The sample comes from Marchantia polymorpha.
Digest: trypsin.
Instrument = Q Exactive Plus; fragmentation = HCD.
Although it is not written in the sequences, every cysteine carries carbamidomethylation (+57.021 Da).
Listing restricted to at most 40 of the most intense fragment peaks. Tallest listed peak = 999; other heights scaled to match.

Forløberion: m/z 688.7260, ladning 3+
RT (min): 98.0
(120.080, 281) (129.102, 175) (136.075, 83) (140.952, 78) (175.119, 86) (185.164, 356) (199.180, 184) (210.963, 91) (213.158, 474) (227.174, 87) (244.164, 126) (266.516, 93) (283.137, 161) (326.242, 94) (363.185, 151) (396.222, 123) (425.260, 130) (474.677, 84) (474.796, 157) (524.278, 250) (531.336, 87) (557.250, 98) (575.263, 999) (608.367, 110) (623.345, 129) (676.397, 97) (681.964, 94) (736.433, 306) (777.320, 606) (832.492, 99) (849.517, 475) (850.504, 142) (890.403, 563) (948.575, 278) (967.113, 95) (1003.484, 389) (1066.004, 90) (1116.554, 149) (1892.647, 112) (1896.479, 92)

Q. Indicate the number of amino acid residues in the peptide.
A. Length: 19 residues.

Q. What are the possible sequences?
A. IVLPNALQVLLISDPDTDK (almost certain, 98%)

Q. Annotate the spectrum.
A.
129.10,y1-H2O
185.16,a2
199.18,LL-CO internal
213.16,b2
227.17,LL internal
283.14,PNA internal
326.24,b3
363.19,y3
396.22,LPNA internal
524.28,PNALQ internal
557.25,y5-H2O
575.26,y5
608.37,b6
623.35,PNALQV internal
777.32,y7
832.49,b8-NH3
849.52,b8
890.40,y8
948.58,b9
1003.48,y9